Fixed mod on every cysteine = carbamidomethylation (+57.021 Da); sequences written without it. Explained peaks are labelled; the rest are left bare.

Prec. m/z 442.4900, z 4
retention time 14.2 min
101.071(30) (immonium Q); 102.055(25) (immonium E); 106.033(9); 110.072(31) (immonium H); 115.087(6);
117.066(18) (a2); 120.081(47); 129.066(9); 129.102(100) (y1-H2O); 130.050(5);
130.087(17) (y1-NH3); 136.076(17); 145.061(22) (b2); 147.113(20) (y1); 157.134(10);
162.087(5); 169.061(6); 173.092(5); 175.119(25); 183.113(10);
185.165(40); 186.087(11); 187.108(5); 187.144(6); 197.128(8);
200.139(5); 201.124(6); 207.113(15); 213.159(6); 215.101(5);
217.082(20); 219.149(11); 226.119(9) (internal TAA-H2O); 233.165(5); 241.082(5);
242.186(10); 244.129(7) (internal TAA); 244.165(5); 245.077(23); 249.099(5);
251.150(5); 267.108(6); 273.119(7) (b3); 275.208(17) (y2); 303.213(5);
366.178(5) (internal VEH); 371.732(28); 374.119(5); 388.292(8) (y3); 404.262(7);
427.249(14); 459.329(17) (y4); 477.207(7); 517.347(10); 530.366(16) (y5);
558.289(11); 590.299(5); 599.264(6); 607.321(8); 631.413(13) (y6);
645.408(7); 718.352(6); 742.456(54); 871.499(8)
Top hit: SGQVEHLQQETAALKK - almost certain, 99%
Modifications: none | Error: -0.8 ppm | Explained intensity: 40% | Bond coverage: 8 of 15 | Residues the ladder does not order: S1-G2, V4-E10
Probable second peptide in the scan: LVDEEPQLTKR, charge 3, m/z 443.25; its peaks: y1 175.119, b2 213.159, y2 303.213, y3 404.262, y4 517.347, y5 645.408, y6 742.456, y7 871.499

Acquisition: Organism of origin: Homo sapiens. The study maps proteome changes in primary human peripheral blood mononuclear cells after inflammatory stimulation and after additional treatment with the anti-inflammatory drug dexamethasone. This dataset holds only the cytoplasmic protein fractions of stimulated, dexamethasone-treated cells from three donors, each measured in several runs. Sample conditions: material: peripheral blood mononuclear cells; treatment: inflammatory stimulation plus dexamethasone; extract: cytoplasmic proteins. enzyme=trypsin. The experiment used HCD for fragmentation.